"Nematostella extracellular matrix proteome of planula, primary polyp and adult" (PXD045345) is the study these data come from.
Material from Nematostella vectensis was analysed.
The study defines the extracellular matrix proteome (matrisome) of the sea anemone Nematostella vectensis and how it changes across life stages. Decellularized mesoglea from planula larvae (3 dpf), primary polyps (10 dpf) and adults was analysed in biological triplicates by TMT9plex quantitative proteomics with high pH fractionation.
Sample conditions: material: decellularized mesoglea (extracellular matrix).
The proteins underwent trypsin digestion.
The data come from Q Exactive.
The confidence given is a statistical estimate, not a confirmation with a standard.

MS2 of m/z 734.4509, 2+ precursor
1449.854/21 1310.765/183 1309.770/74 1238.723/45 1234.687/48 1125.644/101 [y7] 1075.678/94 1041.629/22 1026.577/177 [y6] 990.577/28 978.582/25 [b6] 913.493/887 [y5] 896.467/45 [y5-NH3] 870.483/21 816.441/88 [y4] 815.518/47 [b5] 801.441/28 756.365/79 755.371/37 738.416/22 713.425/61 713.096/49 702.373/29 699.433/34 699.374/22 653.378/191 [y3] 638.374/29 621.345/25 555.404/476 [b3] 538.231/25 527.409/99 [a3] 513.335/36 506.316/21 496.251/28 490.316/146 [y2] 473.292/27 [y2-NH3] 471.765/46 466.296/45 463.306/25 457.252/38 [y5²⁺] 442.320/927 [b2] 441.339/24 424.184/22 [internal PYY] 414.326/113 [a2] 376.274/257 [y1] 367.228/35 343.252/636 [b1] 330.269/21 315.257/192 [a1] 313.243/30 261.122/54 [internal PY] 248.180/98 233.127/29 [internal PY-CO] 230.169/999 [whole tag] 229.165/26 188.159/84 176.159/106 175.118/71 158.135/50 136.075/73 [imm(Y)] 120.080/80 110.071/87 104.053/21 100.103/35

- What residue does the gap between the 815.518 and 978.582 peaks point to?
  Subtraction gives 163.064, which matches the residue mass of tyrosine (Y) (163.063).

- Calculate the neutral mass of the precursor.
  1466.887 Da, the result of (m/z minus 1.00728) times 2.

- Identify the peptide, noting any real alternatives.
  [TMT6plex]-LVIPYYNK[TMT6plex]
Match probability: 0.99
Other possibilities: none close

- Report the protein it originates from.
  Sema domain-containing protein (NEMVEDRAFT_v1g244107, A7SBD7), residues 433 to 440; number of other genes with the same peptide: 1.

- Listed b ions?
  b1, b2, b3, b5 and b6.